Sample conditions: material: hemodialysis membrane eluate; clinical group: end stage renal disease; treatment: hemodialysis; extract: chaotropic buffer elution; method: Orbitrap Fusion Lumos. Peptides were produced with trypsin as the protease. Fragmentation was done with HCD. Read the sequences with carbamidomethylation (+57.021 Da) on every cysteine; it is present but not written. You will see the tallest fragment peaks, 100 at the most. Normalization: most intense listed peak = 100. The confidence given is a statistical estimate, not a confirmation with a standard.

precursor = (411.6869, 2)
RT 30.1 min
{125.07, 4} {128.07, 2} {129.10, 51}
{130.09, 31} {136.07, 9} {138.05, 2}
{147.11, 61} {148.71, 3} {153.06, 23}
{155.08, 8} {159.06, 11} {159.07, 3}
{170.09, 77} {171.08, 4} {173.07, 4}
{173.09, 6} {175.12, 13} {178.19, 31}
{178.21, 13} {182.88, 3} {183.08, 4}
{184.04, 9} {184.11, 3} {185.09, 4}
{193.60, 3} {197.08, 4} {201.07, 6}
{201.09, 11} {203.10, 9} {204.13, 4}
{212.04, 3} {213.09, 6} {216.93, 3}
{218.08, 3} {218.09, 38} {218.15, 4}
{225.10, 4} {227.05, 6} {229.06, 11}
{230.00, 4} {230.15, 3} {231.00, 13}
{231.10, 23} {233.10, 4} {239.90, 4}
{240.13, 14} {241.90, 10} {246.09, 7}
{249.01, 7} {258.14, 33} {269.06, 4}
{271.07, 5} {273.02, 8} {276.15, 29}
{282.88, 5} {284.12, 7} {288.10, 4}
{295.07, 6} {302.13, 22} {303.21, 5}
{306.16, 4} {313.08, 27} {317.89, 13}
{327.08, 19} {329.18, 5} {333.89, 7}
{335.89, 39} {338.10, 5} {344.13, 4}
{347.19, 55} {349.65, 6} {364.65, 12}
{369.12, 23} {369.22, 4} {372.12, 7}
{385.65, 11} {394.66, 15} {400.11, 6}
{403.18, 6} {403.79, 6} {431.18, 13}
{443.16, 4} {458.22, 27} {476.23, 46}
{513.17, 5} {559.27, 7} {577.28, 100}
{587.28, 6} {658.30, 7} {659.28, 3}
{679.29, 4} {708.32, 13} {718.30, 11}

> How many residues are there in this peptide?
7 residues in total.

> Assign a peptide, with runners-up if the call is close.
NMTEAEK
Confidence: 0.99

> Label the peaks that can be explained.
y1-H2O at 129.10 | y1-NH3 at 130.09 | y1 at 147.11 | a2 at 218.09 | b2-NH3 at 229.06 | b2 at 246.09 | y2-H2O at 258.14 | y2 at 276.15 | internal-TEA-H2O at 284.12 | internal-TEA at 302.13 | y3-H2O at 329.18 | y3 at 347.19 | internal-TEAE at 431.18 | y4-H2O at 458.22 | y4 at 476.23 | y5-H2O at 559.27 | y5 at 577.28 | y6 at 708.32

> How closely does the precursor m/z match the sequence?
Error +0.4 ppm vs. calculated m/z 411.6867.

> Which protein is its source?
Neutrophil cytosol factor 2 (NCF2, P19878), residues 52 to 58.

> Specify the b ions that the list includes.
b2.

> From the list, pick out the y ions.
y1, y2, y3, y4, y5 and y6.